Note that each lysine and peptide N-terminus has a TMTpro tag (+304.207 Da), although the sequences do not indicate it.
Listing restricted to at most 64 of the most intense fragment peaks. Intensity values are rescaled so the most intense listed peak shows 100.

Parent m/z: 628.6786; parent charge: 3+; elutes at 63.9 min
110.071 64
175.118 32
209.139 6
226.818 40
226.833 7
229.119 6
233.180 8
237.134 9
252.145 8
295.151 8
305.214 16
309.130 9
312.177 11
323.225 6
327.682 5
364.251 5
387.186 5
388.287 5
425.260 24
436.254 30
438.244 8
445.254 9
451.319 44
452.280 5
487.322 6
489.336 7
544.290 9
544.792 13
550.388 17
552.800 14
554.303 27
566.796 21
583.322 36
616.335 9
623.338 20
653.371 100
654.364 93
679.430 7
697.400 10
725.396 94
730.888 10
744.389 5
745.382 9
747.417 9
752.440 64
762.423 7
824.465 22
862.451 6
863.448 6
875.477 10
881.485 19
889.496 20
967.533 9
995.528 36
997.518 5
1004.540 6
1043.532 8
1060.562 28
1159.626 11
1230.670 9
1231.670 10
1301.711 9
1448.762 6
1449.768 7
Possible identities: {"MFAAVGNHVVELHR": "near certain, 99%"}
Modifications: only the fixed ones
Chemical formula: C78[13C]7H135N23[15N]2O21S
Calculated mass: 1883.0161 Da
Error: -1.1 ppm
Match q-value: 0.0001
Measured neutral mass: 1883.014 Da
Order not shown by the fragments: none
What each peak is:
m/z 175.118: y(1)
m/z 312.177: y(2)
m/z 425.260: y(3)
m/z 554.303: y(4)
m/z 653.371: y(5)
m/z 752.440: y(6)
m/z 889.496: y(7)
m/z 445.254: y(7)++
m/z 1060.562: y(9)
m/z 1159.626: y(10)
m/z 1230.670: y(11)
m/z 1301.711: y(12)
m/z 1448.762: y(13)
m/z 436.254: b(1)
m/z 583.322: b(2)
m/z 654.364: b(3)
m/z 725.396: b(4)
m/z 824.465: b(5)
m/z 881.485: b(6)
m/z 995.528: b(7)
m/z 566.796: b(8)++
m/z 616.335: b(9)++
m/z 295.151: y(2)-NH3
m/z 1043.532: y(9)-NH3
m/z 697.400: a(4)
m/z 967.533: a(7)
m/z 209.139: HV-CO internal
m/z 229.119: VE internal
m/z 237.134: HV internal
m/z 309.130: GNH internal
m/z 110.071: imm. H
m/z 305.214: whole tag
m/z 1231.670: y(11) M+1
m/z 1449.768: y(13) M+1

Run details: The enzyme used for digestion was trypsin. The instrument used was Orbitrap Fusion Lumos.